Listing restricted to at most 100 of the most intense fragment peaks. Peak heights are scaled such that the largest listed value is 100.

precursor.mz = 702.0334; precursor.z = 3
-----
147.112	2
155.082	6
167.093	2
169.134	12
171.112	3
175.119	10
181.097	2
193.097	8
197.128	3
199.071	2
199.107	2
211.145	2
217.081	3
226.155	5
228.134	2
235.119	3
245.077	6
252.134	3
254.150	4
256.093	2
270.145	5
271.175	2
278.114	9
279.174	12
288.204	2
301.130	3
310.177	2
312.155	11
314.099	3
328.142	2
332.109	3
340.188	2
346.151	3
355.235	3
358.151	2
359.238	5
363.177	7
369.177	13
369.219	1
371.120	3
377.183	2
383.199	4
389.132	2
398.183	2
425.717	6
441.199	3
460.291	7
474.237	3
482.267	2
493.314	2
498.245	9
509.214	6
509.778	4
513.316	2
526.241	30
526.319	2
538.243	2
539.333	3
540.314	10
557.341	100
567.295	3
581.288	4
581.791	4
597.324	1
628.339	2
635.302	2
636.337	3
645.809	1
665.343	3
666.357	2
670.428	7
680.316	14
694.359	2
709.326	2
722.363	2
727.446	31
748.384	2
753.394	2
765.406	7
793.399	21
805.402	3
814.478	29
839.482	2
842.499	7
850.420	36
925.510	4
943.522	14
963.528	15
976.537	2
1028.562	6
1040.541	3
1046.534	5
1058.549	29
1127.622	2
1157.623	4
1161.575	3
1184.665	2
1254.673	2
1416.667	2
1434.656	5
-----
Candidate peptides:
1. [Carbamidomethyl]-APHYPGIGPVDESGIPTAIR (leaning)
2. APH[Carbamidomethyl]YPGIGPVDESGIPTAIR (doubtful)
Precursor neutral mass: 2103.078 Da
Assignments (first sequence): PG internal = 155.08, PV-CO internal = 169.13, GI internal = 171.11, y1 = 175.12, PT-H2O internal = 181.10, PV internal = 197.13, ES-H2O internal = 199.07, PT internal = 199.11, IP internal = 211.15, ES internal = 217.08, GIG internal = 228.13, PH internal = 235.12, DE internal = 245.08, PTA-H2O internal = 252.13, GPV internal = 254.15, PTA internal = 270.15, y2-NH3 = 271.18, y5²⁺ = 279.17, y2 = 288.20, HY internal = 301.13, b5²⁺ = 312.16, DES-H2O internal = 314.10, DES internal = 332.11, y3 = 359.24, b3 = 363.18, GPVD internal = 369.18, DESG internal = 389.13, PHY internal = 398.18, b8²⁺ = 425.72, PVDE internal = 441.20, y4 = 460.29, b9²⁺ = 474.24, a4 = 498.25, b4 = 526.24, y5-H2O = 539.33, y5-NH3 = 540.31, y5 = 557.34, b11²⁺ = 581.29, b11²⁺+i = 581.79, b12²⁺ = 645.81, PHYPGI internal = 665.34, y6 = 670.43, b6 = 680.32, y7 = 727.45, a7 = 765.41, b7 = 793.40, y8 = 814.48, b8 = 850.42, y9-H2O = 925.51, y9 = 943.52, y10-H2O = 1040.54, b10 = 1046.53, y10 = 1058.55, y11 = 1157.62, b11 = 1161.58, y12 = 1254.67, b14-H2O = 1416.67, b14 = 1434.66

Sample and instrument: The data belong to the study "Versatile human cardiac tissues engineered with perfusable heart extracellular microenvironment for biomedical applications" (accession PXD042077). The analysed material came from Sus scrofa domesticus. Decellularized porcine heart extracellular matrix (HEM) hydrogel, used as a scaffold for engineered human cardiac tissues, was profiled by bottom-up proteomics. The design tests reproducibility across production batches from one donor (A#1–A#3) and across different donor hearts (A, B, C). Experimental condition: material: decellularized heart extracellular matrix hydrogel. Proteins were digested with trypsin. The spectra come from Q Exactive HF, and fragmentation was by HCD.